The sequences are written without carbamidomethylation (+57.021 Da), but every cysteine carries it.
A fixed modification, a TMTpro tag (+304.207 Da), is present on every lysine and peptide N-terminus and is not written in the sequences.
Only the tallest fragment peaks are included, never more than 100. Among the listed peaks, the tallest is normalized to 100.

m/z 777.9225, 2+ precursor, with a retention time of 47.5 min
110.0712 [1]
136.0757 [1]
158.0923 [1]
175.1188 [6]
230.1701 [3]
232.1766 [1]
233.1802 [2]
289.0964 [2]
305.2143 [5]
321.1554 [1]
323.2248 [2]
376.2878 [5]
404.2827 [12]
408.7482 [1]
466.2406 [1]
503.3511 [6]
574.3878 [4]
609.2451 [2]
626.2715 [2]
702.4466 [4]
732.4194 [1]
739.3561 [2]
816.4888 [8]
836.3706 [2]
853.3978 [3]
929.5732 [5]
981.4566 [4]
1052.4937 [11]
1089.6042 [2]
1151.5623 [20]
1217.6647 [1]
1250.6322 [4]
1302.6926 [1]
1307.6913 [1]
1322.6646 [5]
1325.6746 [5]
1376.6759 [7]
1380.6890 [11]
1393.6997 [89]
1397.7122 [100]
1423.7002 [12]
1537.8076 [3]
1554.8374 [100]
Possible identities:
* VVAQNICQYR | 0.99
Modified residues: only the fixed ones | Elemental formula: C61[13C]7H112N18[15N]2O19S | Calculated mass: 1553.8309 Da | Error: -0.3 ppm | Backbone bonds with an ion: 9 of 9 | Precursor neutral mass: 1553.830 Da | Residues whose order the peaks leave open: none
Marked peaks: 136.0757 is immonium Y | 158.0923 is y_1-NH3 | 175.1188 is y_1 | 305.2143 is whole tag | 321.1554 is y_2-NH3 | 376.2878 is a_1 | 404.2827 is b_1 | 466.2406 is y_3 | 503.3511 is b_2 | 574.3878 is b_3 | 609.2451 is y_4-NH3 | 626.2715 is y_4 | 702.4466 is b_4 | 739.3561 is y_5 | 816.4888 is b_5 | 836.3706 is y_6-NH3 | 853.3978 is y_6 | 929.5732 is b_6 | 981.4566 is y_7 | 1052.4937 is y_8 | 1089.6042 is b_7 | 1151.5623 is y_9 | 1217.6647 is b_8 | 1554.8374 is parent

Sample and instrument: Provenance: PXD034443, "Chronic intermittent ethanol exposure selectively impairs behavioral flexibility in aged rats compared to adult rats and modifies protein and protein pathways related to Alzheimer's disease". Organism(s): Rattus norvegicus. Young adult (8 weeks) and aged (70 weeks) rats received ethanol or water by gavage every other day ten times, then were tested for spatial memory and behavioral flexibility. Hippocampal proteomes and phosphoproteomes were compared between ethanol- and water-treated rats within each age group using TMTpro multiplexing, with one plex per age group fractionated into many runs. The digestion used trypsin. The experiment used Q Exactive HF as its mass spectrometer.